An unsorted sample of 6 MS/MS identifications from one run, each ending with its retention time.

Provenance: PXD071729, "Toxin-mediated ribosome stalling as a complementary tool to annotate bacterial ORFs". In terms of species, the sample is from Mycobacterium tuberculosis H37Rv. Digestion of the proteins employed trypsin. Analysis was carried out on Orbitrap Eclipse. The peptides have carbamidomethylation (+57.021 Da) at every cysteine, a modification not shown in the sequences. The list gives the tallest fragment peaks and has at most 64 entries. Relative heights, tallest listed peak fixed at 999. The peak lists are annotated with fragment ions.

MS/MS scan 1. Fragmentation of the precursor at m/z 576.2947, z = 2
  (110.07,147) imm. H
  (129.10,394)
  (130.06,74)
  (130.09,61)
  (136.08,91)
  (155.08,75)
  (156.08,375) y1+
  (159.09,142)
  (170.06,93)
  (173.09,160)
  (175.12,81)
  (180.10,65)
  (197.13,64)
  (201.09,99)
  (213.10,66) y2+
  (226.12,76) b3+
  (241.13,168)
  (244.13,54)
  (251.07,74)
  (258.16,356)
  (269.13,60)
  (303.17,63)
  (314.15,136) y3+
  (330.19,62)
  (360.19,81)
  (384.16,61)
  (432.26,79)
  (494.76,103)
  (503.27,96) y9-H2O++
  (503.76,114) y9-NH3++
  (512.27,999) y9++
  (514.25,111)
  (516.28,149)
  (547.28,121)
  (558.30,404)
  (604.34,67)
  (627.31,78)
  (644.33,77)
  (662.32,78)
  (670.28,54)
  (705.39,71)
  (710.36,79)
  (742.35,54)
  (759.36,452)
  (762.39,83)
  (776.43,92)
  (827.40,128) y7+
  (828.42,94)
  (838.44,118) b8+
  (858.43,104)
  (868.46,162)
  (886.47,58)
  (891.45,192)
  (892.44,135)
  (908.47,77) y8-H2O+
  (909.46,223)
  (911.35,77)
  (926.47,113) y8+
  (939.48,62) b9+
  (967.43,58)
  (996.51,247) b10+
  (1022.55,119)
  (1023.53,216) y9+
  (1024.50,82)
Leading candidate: GAPVDRLETGH
Match probability: 99%
Looks chimeric with: YPDATTGTAVR, 2+, precursor 576.29. Ions: y1+ 175.12, y6+ 604.34, y7+ 705.39, y8+ 776.43, y9+ 891.45
Elution time: 37.9 minutes

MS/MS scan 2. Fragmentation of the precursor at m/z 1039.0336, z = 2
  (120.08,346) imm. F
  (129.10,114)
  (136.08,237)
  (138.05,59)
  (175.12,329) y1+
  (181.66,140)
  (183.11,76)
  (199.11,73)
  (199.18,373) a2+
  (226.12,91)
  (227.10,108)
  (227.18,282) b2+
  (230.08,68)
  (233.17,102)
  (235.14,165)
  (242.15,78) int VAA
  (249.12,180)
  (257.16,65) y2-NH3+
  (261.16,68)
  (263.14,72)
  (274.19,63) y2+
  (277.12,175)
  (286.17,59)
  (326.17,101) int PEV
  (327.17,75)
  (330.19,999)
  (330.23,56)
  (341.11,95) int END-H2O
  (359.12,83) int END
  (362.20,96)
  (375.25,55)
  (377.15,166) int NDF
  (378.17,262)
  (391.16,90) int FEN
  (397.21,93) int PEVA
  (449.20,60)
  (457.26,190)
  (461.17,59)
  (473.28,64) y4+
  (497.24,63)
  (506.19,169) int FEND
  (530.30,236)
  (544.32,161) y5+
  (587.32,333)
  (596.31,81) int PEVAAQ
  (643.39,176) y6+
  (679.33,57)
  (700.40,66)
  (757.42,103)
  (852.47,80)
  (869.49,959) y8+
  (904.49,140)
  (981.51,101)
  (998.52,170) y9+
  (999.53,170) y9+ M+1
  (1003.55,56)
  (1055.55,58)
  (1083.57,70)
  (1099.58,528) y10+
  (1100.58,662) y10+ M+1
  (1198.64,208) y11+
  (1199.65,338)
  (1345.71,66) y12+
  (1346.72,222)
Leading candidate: LIFENDFVTEPEVAAQVR
Match probability: 99%
Elution time: 103.7 minutes

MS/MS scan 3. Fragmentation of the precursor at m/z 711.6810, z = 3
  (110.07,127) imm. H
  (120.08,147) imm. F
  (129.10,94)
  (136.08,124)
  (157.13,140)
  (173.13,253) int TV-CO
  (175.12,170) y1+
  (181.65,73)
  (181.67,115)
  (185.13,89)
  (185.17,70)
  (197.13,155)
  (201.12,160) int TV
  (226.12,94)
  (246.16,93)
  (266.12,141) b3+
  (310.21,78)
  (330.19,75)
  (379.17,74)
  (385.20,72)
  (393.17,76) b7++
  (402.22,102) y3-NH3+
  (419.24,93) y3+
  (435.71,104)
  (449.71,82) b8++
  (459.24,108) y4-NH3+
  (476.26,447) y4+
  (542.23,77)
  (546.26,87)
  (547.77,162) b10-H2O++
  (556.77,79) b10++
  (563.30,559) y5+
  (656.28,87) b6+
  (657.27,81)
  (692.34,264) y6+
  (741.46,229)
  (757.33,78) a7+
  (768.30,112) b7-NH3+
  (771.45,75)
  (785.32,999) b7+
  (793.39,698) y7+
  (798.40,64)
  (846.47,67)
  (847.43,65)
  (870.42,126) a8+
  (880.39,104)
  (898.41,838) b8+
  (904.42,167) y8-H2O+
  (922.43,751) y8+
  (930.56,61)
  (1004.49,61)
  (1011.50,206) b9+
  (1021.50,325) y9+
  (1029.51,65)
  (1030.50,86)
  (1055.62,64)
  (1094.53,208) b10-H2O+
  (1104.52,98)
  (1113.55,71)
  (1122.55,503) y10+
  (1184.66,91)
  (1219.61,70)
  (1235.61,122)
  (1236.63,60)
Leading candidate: AGHFENEIITVETESGPFR
Match probability: 99%
Elution time: 103.4 minutes

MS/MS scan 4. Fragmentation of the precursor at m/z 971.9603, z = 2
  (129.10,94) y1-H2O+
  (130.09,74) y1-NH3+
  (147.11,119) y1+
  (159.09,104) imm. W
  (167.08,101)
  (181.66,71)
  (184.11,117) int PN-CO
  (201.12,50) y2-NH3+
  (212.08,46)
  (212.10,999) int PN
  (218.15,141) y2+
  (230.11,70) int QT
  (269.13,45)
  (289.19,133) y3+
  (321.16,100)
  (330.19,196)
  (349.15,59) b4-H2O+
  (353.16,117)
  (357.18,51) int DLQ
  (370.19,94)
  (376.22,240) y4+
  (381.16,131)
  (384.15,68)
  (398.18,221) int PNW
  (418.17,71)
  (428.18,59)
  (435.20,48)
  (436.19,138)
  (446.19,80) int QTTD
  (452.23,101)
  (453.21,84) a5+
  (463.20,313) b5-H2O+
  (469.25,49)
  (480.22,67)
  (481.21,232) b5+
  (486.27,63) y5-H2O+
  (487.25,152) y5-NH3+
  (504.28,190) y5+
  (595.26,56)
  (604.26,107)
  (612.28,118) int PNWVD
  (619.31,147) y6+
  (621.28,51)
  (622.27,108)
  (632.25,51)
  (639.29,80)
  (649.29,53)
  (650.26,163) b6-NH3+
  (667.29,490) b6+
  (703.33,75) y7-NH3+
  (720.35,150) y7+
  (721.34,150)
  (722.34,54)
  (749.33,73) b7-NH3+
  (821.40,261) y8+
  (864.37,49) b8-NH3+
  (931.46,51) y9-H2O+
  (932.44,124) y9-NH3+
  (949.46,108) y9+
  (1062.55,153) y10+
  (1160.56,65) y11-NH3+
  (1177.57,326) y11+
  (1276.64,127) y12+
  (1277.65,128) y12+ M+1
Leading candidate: (pyro)-QGTPNWVDLQTTDQSAAK
Match probability: 99%
Elution time: 85.2 minutes

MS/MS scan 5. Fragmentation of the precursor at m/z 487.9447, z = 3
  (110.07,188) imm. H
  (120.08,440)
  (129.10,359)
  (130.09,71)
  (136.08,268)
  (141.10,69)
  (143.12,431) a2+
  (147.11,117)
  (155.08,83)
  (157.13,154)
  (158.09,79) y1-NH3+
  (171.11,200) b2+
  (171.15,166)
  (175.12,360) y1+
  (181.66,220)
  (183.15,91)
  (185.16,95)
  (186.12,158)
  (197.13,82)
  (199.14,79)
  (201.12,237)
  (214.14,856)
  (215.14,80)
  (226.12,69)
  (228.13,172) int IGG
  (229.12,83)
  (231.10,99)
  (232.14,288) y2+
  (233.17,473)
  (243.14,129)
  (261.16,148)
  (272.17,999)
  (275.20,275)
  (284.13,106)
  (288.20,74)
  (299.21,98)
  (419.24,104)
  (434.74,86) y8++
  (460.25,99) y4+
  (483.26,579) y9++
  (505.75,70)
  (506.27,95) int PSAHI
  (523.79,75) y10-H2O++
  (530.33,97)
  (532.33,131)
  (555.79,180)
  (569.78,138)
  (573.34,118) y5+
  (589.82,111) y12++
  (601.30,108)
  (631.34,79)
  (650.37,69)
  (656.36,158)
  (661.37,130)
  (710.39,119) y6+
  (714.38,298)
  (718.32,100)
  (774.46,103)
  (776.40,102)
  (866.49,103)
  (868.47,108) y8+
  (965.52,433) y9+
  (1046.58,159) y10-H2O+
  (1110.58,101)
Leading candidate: AVIGGVPSAHIIDGR
Match probability: 99%
Elution time: 89.0 minutes

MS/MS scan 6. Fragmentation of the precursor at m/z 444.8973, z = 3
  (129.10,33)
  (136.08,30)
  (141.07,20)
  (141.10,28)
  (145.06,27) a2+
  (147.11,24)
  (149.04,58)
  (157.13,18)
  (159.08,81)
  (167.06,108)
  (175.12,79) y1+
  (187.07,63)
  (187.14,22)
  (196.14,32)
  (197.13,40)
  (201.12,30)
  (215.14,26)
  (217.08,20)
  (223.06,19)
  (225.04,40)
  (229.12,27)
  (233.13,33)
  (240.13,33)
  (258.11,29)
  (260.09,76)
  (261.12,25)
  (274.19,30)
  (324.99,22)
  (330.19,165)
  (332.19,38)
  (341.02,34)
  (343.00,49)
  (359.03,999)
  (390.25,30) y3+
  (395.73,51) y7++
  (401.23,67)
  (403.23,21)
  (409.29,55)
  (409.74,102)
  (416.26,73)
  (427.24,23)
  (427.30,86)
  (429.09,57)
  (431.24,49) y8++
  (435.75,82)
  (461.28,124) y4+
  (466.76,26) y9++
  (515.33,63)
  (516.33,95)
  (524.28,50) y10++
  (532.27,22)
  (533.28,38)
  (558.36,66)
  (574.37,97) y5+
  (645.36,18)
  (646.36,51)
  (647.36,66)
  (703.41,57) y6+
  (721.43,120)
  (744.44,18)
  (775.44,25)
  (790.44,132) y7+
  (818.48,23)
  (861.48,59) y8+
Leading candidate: DGIDAASEIASKR
Match probability: 99%
Looks chimeric with: APYILGQK, 2+, precursor 445.26. Ions: y1+ 147.11, y3+ 332.19, y5+ 558.36, y6+ 721.43, y7+ 818.48
Elution time: 53.7 minutes